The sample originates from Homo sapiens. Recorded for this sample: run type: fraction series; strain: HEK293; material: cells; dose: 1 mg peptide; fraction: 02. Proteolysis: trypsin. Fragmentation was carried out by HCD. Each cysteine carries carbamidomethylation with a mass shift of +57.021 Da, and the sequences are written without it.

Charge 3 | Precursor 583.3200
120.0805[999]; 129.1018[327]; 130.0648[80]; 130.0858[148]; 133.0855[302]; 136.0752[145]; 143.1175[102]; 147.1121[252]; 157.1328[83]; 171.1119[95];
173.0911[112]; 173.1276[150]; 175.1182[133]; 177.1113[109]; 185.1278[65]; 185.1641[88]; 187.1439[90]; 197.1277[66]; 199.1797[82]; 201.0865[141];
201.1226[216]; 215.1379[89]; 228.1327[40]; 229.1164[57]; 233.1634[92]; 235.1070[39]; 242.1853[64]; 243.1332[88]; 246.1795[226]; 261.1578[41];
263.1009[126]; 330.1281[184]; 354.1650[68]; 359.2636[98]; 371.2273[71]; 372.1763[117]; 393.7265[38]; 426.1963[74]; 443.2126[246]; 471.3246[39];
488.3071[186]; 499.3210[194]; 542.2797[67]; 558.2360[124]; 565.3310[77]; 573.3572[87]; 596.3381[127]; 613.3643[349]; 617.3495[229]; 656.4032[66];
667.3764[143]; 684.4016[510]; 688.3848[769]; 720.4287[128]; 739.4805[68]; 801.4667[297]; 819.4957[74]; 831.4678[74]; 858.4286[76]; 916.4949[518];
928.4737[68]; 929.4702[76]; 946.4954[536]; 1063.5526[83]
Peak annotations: {"immonium F": 120.0805, "y1-H2O": 129.1018, "y1-NH3": 130.0858, "internal-GL-CO": 143.1175, "y1": 147.1121, "internal-IA-CO": 157.1328, "internal-GL": 171.1119, "internal-AE-CO": 173.0911, "internal-LS-CO": 173.1276, "internal-IA": 185.1278, "internal-AE": 201.0865, "internal-LS": 201.1226, "internal-EL-CO": 215.1379, "internal-LN": 228.1327, "internal-DI": 229.1164, "internal-FD-CO": 235.1070, "b2": 242.1853, "internal-EL": 243.1332, "y2": 246.1795, "internal-FD": 263.1009, "internal-AEE": 330.1281, "internal-EEL-H2O": 354.1650, "y3": 359.2636, "internal-LSGL": 371.2273, "internal-EEL": 372.1763, "internal-IAEE": 443.2126, "a5": 471.3246, "y4": 488.3071, "b5": 499.3210, "b6-NH3": 596.3381, "b6": 613.3643, "y5": 617.3495, "a7": 656.4032, "b7-NH3": 667.3764, "b7": 684.4016, "y6": 688.3848, "y7": 801.4667, "b8": 831.4678, "y8": 916.4949, "b9-NH3": 929.4702, "b9": 946.4954, "y9": 1063.5526}
Proposed peptides:
1) KLSGLNAFDIAEELVK via the M+1 peak - 90%
Mods: none | Chemical formula: C79H131N19O25 | Bond coverage: 12 of 15